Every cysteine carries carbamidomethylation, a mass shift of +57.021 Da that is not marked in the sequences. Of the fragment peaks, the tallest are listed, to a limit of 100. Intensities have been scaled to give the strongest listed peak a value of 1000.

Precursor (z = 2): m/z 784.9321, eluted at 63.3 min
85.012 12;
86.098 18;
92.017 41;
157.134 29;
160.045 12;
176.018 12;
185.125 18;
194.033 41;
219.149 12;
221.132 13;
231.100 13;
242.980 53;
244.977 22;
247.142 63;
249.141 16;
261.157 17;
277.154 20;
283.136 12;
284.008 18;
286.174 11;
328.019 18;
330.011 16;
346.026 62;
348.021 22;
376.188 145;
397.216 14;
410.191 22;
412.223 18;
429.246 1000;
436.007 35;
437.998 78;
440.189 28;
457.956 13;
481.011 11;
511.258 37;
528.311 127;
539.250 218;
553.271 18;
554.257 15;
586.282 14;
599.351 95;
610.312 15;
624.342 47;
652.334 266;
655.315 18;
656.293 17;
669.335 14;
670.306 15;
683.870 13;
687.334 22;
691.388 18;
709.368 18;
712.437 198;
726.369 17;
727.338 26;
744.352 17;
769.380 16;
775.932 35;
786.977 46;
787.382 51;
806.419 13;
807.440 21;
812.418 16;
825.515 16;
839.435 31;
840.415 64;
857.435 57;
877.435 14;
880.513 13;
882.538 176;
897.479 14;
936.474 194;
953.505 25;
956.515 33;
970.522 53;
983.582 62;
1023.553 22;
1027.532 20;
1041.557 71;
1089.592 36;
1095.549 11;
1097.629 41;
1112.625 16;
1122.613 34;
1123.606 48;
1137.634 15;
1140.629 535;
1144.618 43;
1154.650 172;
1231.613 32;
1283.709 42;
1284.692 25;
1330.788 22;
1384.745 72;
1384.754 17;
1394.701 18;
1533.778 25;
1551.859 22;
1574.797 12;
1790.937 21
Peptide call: AITEGNTGILAVPANK
Posterior probability: 0.99
Modified residues: none | Calculated monoisotopic mass: 1567.8570 Da | Precursor mass error: -4.7 ppm | Matched intensity: 58% | Species: Pseudomonas fluorescens | Neutral mass: 1567.850 Da
What each peak is: y2 261.157, y4 429.246, y5 528.311, y6 599.351, y7 712.437, y8 825.515, y9 882.538, y10 983.582, y11 1097.629, y12 1154.650, y13 1283.709, y14 1384.745, b2 185.125, b3 286.174, b6 586.282, b7 687.334, b8 744.352, b9 857.435, b10 970.522, b11 1041.557, b12 1140.629, y4-NH3 412.223, y12-NH3 1137.634, y14-H2O^2+ 683.870, b7-NH3 670.306, b9-H2O 839.435, b9-NH3 840.415, b10-NH3 953.505, b11-H2O 1023.553, b12-H2O 1122.613, b12-NH3 1123.606, a2 157.134, a12 1112.625, precursor-H2O^2+ 775.932, internal TE 231.100, immonium L/I 86.098

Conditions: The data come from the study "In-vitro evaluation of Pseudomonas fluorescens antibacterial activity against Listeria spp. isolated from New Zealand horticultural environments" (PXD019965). The sample was sourced from Pseudomonas fluorescens. Pseudomonas fluorescens isolates from an apple packhouse that inhibit Listeria on solid media were profiled by whole-cell lysate proteomics to compare secretion system proteins, especially the type VI secretion system, among strains. Four strains were analysed. The sample: material: cells; medium: BHI broth; time: 24 h growth; extract: whole-cell lysate, tryptic digest. Proteins were cut into peptides with trypsin. Spectra were acquired on TripleTOF 6600.